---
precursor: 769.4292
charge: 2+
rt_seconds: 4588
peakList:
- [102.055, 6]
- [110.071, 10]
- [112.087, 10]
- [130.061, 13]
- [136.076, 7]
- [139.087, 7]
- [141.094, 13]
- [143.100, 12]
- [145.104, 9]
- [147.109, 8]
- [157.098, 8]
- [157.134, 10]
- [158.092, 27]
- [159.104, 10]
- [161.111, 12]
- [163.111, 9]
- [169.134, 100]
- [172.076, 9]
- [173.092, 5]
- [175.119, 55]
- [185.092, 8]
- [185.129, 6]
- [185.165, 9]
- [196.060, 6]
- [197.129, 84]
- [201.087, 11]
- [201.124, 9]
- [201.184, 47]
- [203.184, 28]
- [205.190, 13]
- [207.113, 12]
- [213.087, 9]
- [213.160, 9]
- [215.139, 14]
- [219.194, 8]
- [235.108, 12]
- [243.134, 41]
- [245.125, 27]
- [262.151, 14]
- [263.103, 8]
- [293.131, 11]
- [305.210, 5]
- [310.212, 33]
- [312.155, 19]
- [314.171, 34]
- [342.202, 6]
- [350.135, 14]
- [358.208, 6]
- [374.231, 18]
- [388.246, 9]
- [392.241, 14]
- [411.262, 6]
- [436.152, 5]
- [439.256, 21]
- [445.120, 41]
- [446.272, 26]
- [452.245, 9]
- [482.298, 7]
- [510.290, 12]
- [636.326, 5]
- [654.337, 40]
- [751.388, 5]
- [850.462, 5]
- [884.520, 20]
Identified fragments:
175.119 → y1
654.337 → b3
314.171 → internal LEA
310.212 → internal PVL
245.125 → y2-17
158.092 → y1-17
446.272 → y4
439.256 → internal PVLE
884.520 → y8
312.155 → internal DPV
262.151 → y2
392.241 → b1
510.290 → internal PVLEA
112.087 → immonium R-17
342.202 → internal VLE
358.208 → y3-17
102.055 → immonium E
636.326 → b3-18
850.462 → b5
751.388 → b4
305.210 → whole tag
Possible peptides:
- (+304.21)-SFDPVLEALSR 99%
Mods: an iTRAQ 8-plex tag on the N-terminus
Formula: C62[13C]7H112N17[15N]O21
Calculated mass: 1536.8455 Da
Error: -1.0 ppm
Share of listed intensity explained: 36%
Cleavages seen: 7 of 10
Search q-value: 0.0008
Protein: Coiled-coil and C2 domain-containing protein 1A (Cc2d1a, Q66HA5)
Precursor neutral mass: 1536.844 Da
Residues the ladder does not order: F2-D3, L6-E7, A8-L9

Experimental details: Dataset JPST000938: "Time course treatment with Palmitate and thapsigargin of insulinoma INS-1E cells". The sample derives from Rattus rattus. Conditions of this sample: material: INS-1E insulinoma cells; strain: INS-1E. The proteins underwent trypsin digestion. The instrument in this experiment was LTQ Orbitrap Velos; ions were fragmented by HCD.